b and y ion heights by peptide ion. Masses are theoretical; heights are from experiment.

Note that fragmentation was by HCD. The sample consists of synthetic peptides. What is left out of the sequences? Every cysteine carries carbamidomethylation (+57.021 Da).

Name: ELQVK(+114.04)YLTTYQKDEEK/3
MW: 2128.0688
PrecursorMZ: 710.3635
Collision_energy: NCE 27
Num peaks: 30
147.113 120 y1+
243.134 150 b2+
276.155 200 y2+
371.193 210 b3+
388.693 20 y6++
405.198 90 y3+
470.225 70 y7++
520.225 90 y4+
520.748 150 y8++
571.272 240 y9++
627.814 170 y10++
648.320 170 y5+
677.356 20 b10++
709.346 629 y11++
712.399 20 b5+
776.378 170 y6+
830.415 999 y12++
862.946 40 b13++
875.462 20 b6+
879.949 879 y13++
927.468 30 b14++
939.442 200 y7+
943.978 579 y14++
988.546 20 b7+
991.989 20 b15++
1000.520 20 y15++
1040.490 180 y8+
1141.537 220 y9+
1254.621 80 y10+
1417.685 80 y11+

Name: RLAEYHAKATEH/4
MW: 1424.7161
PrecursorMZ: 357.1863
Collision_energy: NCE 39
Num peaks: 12
156.077 999 y1+
270.192 450 b2+
285.119 90 y2+
341.230 330 b3+
385.701 30 b6++
386.167 100 y3+
397.201 50 y7++
457.204 100 y4+
470.272 260 b4+
585.299 40 y5+
633.336 100 b5+
656.336 50 y6+

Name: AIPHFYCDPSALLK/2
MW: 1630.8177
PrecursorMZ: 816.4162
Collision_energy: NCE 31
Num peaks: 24
147.113 250 y1+
185.128 100 b2+
260.197 260 y2+
373.281 120 y3+
419.240 70 b4+
444.318 60 y4+
531.350 20 y5+
566.309 70 b5+
594.761 20 b10++
628.403 859 y6+
630.279 20 b11++
675.829 400 y11++
724.356 999 y12++
729.372 20 b6+
743.430 80 y7+
889.403 20 b7+
903.460 130 y8+
1004.429 150 b8+
1066.524 430 y9+
1188.514 150 b10+
1213.592 589 y10+
1259.551 80 b11+
1350.651 100 y11+
1447.704 50 y12+

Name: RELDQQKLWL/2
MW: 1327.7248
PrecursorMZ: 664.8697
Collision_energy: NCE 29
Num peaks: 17
286.151 30 b2+
318.181 360 y2+
321.664 20 b5++
385.693 20 b6++
399.235 50 b3+
431.265 50 y3+
449.741 80 b7++
506.283 999 b8++
514.262 320 b4+
559.360 60 y4+
599.322 649 b9++
642.321 180 b5+
687.419 10 y5+
770.379 470 b6+
815.477 30 y6+
898.474 539 b7+
1011.558 480 b8+

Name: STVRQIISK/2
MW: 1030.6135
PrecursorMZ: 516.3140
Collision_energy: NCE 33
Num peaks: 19
147.113 380 y1+
189.087 80 b2+
234.145 889 y2+
286.661 140 b5++
343.203 90 b6++
347.229 150 y3+
399.745 10 b7++
422.274 30 y7++
443.261 40 b8++
444.257 90 b4+
460.313 20 y4+
472.798 40 y8++
572.315 430 b5+
588.372 20 y5+
685.399 999 b6+
744.473 60 y6+
798.483 989 b7+
843.541 80 y7+
885.515 390 b8+

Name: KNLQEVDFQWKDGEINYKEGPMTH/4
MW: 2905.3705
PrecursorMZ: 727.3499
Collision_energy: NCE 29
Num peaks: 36
156.077 999 y1+
243.145 27 b2+
257.124 135 y2+
356.229 54 b3+
400.192 54 y7++
485.218 54 y4+
538.745 27 y9++
542.239 162 y5+
595.287 54 y10++
602.282 54 y15+++
613.330 54 b5+
671.282 162 y6+
688.319 54 y12++
693.991 108 y17+++
712.399 81 b6+
745.833 135 y13++
765.356 27 y19+++
766.381 27 b12++
789.053 27 b19+++
799.377 108 y7+
808.371 54 y20+++
809.880 108 y14++
827.426 189 b7+
859.413 135 b14++
888.751 54 y22+++
902.920 81 y15++
915.955 54 b15++
917.774 27 b23+++
926.766 27 y23+++
962.440 54 y8+
972.976 81 b16++
974.494 54 b8+
1040.483 27 y17++
1054.508 54 b17++
1076.483 54 y9+
1102.553 54 b9+

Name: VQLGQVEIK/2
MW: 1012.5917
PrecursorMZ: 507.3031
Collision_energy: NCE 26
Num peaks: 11
147.113 40 y1+
228.134 549 b2+
260.197 50 y2+
341.218 60 b3+
389.239 30 y3+
457.769 60 y8++
488.308 40 y4+
616.366 20 y5+
673.388 370 y6+
786.472 999 y7+
914.531 50 y8+